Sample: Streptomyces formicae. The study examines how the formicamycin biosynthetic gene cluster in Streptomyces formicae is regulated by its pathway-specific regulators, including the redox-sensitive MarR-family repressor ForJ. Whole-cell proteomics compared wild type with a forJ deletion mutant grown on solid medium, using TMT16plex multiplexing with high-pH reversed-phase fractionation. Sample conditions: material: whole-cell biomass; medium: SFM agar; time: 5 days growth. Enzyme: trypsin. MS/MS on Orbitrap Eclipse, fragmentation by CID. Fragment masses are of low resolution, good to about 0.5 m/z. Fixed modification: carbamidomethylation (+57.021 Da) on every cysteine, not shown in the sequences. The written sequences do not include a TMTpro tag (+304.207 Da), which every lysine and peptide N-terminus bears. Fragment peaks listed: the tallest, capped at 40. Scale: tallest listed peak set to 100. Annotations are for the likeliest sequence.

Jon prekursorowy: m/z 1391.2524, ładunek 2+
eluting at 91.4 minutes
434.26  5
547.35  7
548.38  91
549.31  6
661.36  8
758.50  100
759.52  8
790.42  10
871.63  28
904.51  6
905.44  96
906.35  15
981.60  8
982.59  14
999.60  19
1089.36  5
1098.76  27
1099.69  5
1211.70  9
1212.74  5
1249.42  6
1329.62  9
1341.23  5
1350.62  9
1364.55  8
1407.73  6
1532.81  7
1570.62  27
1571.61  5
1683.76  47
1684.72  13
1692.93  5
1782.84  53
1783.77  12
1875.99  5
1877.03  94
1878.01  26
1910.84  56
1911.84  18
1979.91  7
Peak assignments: 548.38: y2 +PK, 758.50: y4 +PL, 871.63: y5 +L, 999.60: y6 +Q, 1098.76: y7 +V, 1211.70: y8 +I, 1532.81: y11 +TGY, 1692.93: y12 +C, 1877.03: y14 +PS, 547.35: b2 +EL, 790.42: b4 +NE, 905.44: b5 +D, 1089.36: b7 +PS, 1249.42: b8 +C, 1350.62: b9 +T, 1407.73: b10 +G, 1570.62: b11 +Y, 1683.76: b12 +I, 1782.84: b13 +V, 1910.84: b14 +Q, 981.60: y6-18, 982.59: y6-17, 549.31: y2 iso1, 759.52: y4 iso1, 906.35: b5 iso1, 1099.69: y7 iso1, 1212.74: y8 iso1, 1571.61: b11 iso1, 1684.72: b12 iso1, 1783.77: b13 iso1, 1878.01: y14 iso1, 1911.84: b14 iso1
Peptide: ELNEDPSCTGYIVQLPLPK (prob. 0.99)
Chemical formula: C112[13C]14H203N25[15N]4O38S
Precursor mass error: -0.5 ppm
Matched intensity: 94%
Bond coverage: 13 of 18
Protein's organism: Streptomyces formicae
Neutral mass: 2780.490 Da
Order not fixed by the main ion series: E1-L2, N3-E4, P6-S7, P16-L17, P18-K19